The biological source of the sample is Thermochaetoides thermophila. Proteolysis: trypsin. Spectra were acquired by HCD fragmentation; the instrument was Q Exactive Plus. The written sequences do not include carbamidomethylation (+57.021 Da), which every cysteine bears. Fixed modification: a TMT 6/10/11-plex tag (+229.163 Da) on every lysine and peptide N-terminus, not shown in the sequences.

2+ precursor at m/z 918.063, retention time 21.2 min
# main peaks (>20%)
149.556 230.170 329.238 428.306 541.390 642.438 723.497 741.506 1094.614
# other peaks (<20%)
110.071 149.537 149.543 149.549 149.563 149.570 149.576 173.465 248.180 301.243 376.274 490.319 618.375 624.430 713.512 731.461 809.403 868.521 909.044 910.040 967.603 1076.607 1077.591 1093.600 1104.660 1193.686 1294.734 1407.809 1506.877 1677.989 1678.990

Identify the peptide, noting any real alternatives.
VVLTVPEHLQNK
Estimated confidence: 0.99

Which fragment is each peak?
376.274 (y1); 490.319 (y2); 618.375 (y3); 731.461 (y4); 868.521 (y5); 1094.614 (y7); 1193.686 (y8); 1294.734 (y9); 1407.809 (y10); 1506.877 (y11); 329.238 (b1); 428.306 (b2); 541.390 (b3); 642.438 (b4); 741.506 (b5); 967.603 (b7); 1104.660 (b8); 1076.607 (y7-H2O); 1077.591 (y7-NH3); 624.430 (b4-H2O); 723.497 (b5-H2O); 301.243 (a1); 713.512 (a5); 110.071 (immonium H); 230.170 (intact tag)